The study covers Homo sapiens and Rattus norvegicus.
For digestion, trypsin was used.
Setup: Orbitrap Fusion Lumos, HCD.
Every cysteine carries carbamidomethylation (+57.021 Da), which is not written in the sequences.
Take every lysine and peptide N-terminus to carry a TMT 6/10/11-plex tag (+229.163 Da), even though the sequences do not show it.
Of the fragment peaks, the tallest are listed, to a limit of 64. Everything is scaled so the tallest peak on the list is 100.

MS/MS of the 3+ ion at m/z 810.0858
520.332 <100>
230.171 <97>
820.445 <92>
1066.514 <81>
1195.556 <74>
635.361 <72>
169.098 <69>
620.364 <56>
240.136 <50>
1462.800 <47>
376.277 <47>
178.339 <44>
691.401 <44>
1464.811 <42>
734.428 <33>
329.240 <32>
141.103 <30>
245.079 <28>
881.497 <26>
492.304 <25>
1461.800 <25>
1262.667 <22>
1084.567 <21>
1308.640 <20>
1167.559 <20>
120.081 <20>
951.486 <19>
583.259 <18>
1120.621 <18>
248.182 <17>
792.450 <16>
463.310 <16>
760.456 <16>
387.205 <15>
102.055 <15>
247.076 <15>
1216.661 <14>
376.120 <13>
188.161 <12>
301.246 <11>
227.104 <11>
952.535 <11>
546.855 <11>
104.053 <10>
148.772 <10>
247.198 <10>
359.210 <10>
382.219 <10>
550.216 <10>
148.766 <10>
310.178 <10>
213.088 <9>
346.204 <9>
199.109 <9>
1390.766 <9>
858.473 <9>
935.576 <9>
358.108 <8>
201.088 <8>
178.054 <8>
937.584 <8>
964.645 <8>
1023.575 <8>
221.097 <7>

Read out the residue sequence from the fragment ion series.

A precursor at m/z 810.0858 with charge 3+ means a neutral mass of 2427.236 Da.

y ions read from the C-terminal end; the starting point is water plus a proton (19.018):
y1 376.277: +357.259 = K(+229.16)
y2 463.310: +87.033 = S
y3 520.332: +57.022 = G
y4 635.361: +115.029 = D
y5 734.428: +99.067 = V
y6 881.497: +147.069 = F
y7 952.535: +71.038 = A
y8 1023.575: +71.040 = A
y9 1120.621: +97.046 = P
Step from the final y ion to the whole peptide (MH+): 1307.62 = unidentified residues

For the b series, read from the N-terminus and start from a proton (1.007):
b1 329.240: +328.233 = V with the terminal +229.16
b2 492.304: +163.064 = Y
b3 620.364: +128.060 = Q
b4 691.401: +71.037 = A
b5 820.445: +129.044 = E
b6 951.486: +131.041 = M
b7 1066.514: +115.028 = D
b8 1195.556: +129.042 = E
b9 1308.640: +113.084 = L/I

Matched to VYQAEMDELPAAFVDGSK, 2427.240 Da calc. The steps do not tell L from I, so the letters chosen there are not shown by the ladders.

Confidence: confident, 99%
Matched peaks: {"Imm-E": 102.055, "Imm-M": 104.053, "Imm-F": 120.081, "int(PA-CO)": 141.103, "int(PA)": 169.098, "int(AE)": 201.088, "whole tag": 230.171, "int(PAA)": 240.136, "int(DE)": 245.079, "int(MD)": 247.076, "a1": 301.246, "b1": 329.240, "int(EMD-H2O)": 358.108, "int(EMD)": 376.120, "y1": 376.277, "int(PAAF)": 387.205, "y2": 463.310, "b2": 492.304, "y3": 520.332, "b3": 620.364, "y4": 635.361, "b4": 691.401, "y5": 734.428, "a5": 792.450, "b5": 820.445, "y6": 881.497, "b6": 951.486, "y7": 952.535, "y8": 1023.575, "b7": 1066.514, "y9": 1120.621, "a8": 1167.559, "b8": 1195.556, "b9": 1308.640}